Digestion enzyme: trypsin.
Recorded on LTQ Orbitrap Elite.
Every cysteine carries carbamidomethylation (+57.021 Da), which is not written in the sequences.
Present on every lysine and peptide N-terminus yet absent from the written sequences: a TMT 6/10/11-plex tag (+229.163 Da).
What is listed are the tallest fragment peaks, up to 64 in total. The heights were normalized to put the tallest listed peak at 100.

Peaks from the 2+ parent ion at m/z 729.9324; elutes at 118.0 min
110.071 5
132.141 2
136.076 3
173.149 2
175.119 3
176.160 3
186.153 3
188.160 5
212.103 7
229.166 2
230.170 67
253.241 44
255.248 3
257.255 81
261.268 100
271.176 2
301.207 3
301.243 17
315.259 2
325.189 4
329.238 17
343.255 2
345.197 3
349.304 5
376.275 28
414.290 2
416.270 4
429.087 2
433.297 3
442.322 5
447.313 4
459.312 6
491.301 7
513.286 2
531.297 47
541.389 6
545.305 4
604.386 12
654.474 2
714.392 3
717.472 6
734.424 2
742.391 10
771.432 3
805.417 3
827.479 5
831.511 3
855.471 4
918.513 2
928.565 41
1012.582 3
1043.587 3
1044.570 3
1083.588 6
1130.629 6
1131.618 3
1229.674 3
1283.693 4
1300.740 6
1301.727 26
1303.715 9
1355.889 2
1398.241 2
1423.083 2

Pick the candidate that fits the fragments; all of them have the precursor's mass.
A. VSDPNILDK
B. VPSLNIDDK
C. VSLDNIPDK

VSDPNILDK, option A.

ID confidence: very strong
Peak assignments: whole tag at 230.170 | a1 at 301.243 | int(PNI) at 325.189 | b1 at 329.238 | y1 at 376.275 | b2 at 416.270 | y2 at 491.301 | b3-H2O at 513.286 | b3 at 531.297 | y3 at 604.386 | a5 at 714.392 | y4 at 717.472 | b5 at 742.391 | a6 at 827.479 | y5 at 831.511 | b6 at 855.471 | y6 at 928.565 | y7 at 1043.587 | b8 at 1083.588 | y8 at 1130.629